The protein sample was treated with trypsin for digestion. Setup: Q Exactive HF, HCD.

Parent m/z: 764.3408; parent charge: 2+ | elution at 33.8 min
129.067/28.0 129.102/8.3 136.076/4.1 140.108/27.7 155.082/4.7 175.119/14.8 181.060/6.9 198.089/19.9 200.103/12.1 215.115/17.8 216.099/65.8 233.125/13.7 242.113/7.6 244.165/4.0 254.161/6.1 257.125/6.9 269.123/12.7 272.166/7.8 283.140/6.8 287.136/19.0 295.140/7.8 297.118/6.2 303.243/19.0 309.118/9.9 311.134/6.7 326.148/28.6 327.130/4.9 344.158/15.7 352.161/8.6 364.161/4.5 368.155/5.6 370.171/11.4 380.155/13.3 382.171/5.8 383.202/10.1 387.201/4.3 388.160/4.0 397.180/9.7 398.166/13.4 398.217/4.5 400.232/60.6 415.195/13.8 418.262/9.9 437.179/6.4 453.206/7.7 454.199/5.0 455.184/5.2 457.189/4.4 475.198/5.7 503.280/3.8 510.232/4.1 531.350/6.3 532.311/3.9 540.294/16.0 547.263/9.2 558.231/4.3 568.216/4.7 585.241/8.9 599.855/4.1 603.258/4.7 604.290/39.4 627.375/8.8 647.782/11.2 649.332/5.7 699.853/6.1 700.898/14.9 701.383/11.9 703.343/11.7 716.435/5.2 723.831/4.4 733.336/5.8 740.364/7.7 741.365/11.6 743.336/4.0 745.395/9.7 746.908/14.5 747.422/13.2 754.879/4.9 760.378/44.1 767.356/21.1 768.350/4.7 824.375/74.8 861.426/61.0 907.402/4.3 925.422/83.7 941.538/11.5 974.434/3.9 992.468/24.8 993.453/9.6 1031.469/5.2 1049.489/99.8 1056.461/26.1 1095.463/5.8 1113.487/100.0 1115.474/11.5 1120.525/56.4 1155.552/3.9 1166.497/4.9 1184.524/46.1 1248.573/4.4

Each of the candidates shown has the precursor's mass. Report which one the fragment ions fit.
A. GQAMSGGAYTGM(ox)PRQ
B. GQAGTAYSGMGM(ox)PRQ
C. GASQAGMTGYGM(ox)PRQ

Answer: C (GASQAGMTGYGM(ox)PRQ). The number of matched b and y ions is 6 for A, 6 for B and 14 for C.

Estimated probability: 99%
What each peak is: b2 129.067, Y immonium 136.076, b3-H2O 198.089, int(QA) 200.103, b3 216.099, int(PR) 254.161, int(QAG) 257.125, int(ASQ) 287.136, b4-H2O 326.148, b4-NH3 327.130, b4 344.158, y3-NH3 383.202, a5 387.201, b5-H2O 397.180, b5-NH3 398.166, y3 400.232, b5 415.195, y5-CH4SO 540.294, y4 547.263, b7 603.258, y5 604.290, y7-CH4SO 760.378, y6 767.356, y7 824.375, y8-CH4SO 861.426, y8 925.422, y9-CH4SO 992.468, y10-CH4SO 1049.489, y9 1056.461, y10 1113.487, y11-CH4SO 1120.525, y11 1184.524